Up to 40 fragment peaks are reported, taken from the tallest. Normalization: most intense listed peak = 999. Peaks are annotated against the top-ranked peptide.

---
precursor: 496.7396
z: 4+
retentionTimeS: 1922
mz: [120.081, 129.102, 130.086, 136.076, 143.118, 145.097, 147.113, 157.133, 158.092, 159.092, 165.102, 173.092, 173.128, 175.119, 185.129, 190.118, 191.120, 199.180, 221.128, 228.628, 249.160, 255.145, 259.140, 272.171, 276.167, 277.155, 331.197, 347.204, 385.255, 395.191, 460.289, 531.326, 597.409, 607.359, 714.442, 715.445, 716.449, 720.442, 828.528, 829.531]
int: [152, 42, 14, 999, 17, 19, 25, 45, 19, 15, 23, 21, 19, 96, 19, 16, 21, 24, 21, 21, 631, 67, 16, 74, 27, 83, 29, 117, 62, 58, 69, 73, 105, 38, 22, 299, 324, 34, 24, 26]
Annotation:
  175.119 y1 +R
  276.167 y2 +T
  347.204 y3 +A
  460.289 y4 +I
  531.326 y5 +A
  158.092 y1-NH3
  259.140 y2-NH3
  165.102 y3-H2O(2+)
  136.076 Imm-Y
Leading candidate: HYDVHSLYGYSMAIATR 90%
Chemical formula: C89H130N24O26S
Error: -0.8 ppm
Cleavages seen: 5 of 16
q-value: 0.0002
Order not fixed by the main ion series: H1-M12

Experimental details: The sample was obtained from Gallus gallus. Sample conditions: material: enrichment culture cell pellet from caecal digesta; treatment: 13C-labelled myo-inositol, 1 mM; dose: 1 mM; time: 8 hour incubation; medium: anaerobic minimal medium, 39 °C. The protease used was trypsin. Acquisition: HCD on Q Exactive HF.